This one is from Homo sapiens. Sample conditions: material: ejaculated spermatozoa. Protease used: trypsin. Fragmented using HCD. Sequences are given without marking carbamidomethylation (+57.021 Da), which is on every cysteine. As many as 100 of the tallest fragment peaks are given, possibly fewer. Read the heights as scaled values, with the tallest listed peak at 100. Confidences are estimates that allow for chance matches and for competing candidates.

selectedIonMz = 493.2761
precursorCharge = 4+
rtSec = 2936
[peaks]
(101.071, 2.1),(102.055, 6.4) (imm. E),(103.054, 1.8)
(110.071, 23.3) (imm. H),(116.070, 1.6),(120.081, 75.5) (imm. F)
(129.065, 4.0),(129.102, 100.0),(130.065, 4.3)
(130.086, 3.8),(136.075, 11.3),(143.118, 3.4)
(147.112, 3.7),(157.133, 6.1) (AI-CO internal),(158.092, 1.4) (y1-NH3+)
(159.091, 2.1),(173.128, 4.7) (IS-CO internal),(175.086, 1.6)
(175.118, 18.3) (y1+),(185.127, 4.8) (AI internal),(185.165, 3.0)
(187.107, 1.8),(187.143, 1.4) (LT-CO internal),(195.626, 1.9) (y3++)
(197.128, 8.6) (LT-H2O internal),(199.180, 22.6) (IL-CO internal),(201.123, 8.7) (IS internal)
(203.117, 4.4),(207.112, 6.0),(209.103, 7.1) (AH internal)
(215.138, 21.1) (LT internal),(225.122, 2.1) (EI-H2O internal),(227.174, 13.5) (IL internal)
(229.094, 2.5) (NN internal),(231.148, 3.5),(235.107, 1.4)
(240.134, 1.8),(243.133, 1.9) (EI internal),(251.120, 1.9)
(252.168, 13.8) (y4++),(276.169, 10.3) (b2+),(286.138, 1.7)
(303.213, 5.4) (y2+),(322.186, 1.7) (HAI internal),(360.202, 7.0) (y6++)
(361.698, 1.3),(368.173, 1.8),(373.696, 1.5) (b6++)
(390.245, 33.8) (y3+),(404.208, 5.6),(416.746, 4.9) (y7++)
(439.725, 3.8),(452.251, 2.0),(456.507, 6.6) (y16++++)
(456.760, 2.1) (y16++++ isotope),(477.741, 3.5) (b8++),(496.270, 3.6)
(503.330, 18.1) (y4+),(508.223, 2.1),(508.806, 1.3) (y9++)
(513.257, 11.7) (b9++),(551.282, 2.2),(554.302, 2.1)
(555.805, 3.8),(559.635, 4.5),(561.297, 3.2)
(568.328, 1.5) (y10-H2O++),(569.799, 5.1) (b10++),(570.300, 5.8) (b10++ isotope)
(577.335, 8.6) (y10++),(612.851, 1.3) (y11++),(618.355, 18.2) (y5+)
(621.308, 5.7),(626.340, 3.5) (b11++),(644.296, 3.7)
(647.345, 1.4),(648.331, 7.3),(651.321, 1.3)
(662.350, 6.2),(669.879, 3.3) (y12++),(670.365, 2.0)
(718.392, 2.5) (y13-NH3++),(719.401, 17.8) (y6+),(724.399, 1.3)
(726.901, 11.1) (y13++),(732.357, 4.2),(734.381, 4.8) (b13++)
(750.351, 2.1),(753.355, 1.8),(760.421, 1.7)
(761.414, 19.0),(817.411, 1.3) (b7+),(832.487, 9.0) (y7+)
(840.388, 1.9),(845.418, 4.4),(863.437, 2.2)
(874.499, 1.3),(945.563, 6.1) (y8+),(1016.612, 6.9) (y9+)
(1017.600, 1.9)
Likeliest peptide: FKEINNAHAILTDISKR (0.99)
Mods: none
Monoisotopic mass: 1969.0745 Da
Precursor error: +0.4 ppm
Measured neutral mass: 1969.075 Da